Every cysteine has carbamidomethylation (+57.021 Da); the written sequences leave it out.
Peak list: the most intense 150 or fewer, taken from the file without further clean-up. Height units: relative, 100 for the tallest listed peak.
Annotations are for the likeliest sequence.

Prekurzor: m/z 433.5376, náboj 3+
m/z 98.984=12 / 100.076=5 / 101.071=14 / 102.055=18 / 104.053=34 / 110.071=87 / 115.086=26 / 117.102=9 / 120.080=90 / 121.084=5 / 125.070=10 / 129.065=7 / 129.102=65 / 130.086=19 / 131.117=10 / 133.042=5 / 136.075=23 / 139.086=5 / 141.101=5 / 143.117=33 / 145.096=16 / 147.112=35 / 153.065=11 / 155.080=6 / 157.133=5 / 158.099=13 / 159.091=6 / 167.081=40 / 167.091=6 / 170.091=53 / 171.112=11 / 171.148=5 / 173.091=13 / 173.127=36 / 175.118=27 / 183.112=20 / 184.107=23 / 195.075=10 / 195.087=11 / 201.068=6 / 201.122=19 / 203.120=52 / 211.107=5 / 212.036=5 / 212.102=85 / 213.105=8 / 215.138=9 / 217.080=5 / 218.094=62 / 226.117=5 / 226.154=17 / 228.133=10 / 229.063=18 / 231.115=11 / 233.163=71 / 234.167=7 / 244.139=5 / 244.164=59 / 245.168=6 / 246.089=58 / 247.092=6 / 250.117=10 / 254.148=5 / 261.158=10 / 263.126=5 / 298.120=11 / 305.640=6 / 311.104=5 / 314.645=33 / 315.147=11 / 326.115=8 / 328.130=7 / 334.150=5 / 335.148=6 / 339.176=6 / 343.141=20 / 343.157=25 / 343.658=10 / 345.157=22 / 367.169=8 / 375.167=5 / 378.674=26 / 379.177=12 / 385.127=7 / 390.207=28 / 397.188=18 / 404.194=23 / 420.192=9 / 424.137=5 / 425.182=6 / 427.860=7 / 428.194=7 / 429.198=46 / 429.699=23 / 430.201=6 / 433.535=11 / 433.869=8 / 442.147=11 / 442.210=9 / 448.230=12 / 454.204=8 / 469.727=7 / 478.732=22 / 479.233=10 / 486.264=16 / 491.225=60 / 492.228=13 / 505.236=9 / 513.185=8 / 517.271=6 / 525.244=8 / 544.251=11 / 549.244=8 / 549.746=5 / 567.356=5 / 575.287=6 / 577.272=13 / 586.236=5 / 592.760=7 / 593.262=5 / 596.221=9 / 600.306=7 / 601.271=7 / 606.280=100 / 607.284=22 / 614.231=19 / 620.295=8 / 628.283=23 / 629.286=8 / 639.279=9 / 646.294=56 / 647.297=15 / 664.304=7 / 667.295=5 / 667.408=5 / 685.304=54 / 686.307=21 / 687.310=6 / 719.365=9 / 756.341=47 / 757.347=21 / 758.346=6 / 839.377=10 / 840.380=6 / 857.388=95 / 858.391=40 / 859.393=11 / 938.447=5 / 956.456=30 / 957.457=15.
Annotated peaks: 101.071 (AG-CO internal), 104.053 (imm M), 110.071 (imm H), 129.065 (AG internal), 129.102 (y1-H2O), 130.086 (y1-NH3), 133.042 (imm C(cam)), 145.096 (TA-CO internal), 147.112 (y1), 155.080 (TA-H2O internal), 167.091 (GH-CO internal), 173.091 (TA internal), 173.127 (VT-CO internal), 183.112 (VT-H2O internal), 184.107 (a2), 195.075 (b2-NH3), 195.087 (GH internal), 201.122 (VT internal), 203.120 (MV-CO internal), 212.102 (b2), 213.105 (b2 M+1), 218.094 (NM-CO internal), 226.154 (y2-H2O), 231.115 (MV internal), 244.164 (y2), 245.168 (y2 M+1), 246.089 (NM internal), 247.092 (NM internal M+1), 305.640 (y5-H2O^2+), 314.645 (y5^2+), 315.147 (y5^2+ M+1), 326.115 (b3-NH3), 334.150 (y6-H2O^2+), 343.141 (b3), 343.157 (y6^2+), 343.658 (y6^2+ M+1), 345.157 (NMV internal), 367.169 (TAGH internal), 378.674 (y7^2+), 379.177 (y7^2+ M+1), 385.127 (HSC internal), 404.194 (y3), 420.192 (y8-H2O^2+), 425.182 (b4-NH3), 427.860 (prec-NH3^3+), 428.194 (prec-NH3^3+ M+1), 429.198 (y8^2+), 429.699 (y8^2+ M+1), 430.201 (y8^2+ M+2), 433.535 (prec^3+), 433.869 (prec^3+ M+1), 442.147 (GHSC internal), 442.210 (b4), 469.727 (y9-H2O^2+), 478.732 (y9^2+), 479.233 (y9^2+ M+1), 491.225 (y4), 492.228 (y4 M+1), 525.244 (b5-H2O), 544.251 (y10^2+), 592.760 (y11-NH3^2+), 593.262 (y11-NH3^2+ M+1), 601.271 (y11^2+), 628.283 (y5), 629.286 (y5 M+1), 667.295 (y6-H2O), 685.304 (y6), 686.307 (y6 M+1), 687.310 (y6 M+2), 756.341 (y7), 757.347 (y7 M+1), 758.346 (y7 M+2), 839.377 (y8-H2O), 840.380 (y8-H2O M+1), 857.388 (y8), 858.391 (y8 M+1), 859.393 (y8 M+2), 938.447 (y9-H2O), 956.456 (y9), 957.457 (y9 M+1)
Best candidate: PNMVTAGHSCPK (good)
Modifications: only the fixed ones | Elemental formula: C53H87N17O17S2 | Explained intensity: 62% | Bonds covered: 11 of 11 | Order taken from the database: none

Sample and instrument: The sample was prepared from Sparus aurata. Sample conditions: material: skin mucus; treatment: hypoxia. The digest was prepared with trypsin. The spectra were recorded on Q Exactive.